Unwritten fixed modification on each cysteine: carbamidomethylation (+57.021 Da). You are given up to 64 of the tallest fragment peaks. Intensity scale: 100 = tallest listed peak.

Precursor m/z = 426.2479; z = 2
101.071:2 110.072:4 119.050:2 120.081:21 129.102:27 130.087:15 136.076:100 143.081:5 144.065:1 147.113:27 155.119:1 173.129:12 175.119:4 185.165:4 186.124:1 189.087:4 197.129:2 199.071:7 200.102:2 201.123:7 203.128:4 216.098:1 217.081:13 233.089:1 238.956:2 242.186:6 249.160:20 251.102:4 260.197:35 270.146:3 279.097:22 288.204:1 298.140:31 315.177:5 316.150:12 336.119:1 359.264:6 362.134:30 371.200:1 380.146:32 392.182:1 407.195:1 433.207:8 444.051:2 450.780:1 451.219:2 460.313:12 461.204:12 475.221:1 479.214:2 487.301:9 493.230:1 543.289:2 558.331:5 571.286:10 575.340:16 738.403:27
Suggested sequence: IYDTVLK
Reliability: 0.99
PTMs: none
Calculated mass: 850.4800 Da
Precursor error: +1.4 ppm
Intensity explained: 80%
Bonds covered: 6 of 6
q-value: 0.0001
Precursor neutral mass: 850.481 Da
Labelled peaks: y(1)-H2O 129.102, y(1)-NH3 130.087, Y immonium 136.076, y(1) 147.113, int TV-CO 173.129, int DT-CO 189.087, int DT-H2O 199.071, int TV 201.123, int DT 217.081, y(2)-H2O 242.186, a(2) 249.160, int YD-CO 251.102, y(2) 260.197, int YD 279.097, int DTV-H2O 298.140, int DTV 316.150, y(3) 359.264, int YDT-H2O 362.134, int YDT 380.146, b(3) 392.182, y(4) 460.313, b(4)-H2O 475.221, int YDTV 479.214, b(4) 493.230, y(5) 575.340, y(6) 738.403

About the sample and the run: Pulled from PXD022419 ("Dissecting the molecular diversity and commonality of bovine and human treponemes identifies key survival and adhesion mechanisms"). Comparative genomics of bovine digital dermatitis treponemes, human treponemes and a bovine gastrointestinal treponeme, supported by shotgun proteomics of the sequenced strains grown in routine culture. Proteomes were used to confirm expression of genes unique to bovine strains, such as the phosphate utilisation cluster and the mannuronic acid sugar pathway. Sample details: material: cell pellet. Proteolytic enzyme: trypsin. Run on Q Exactive.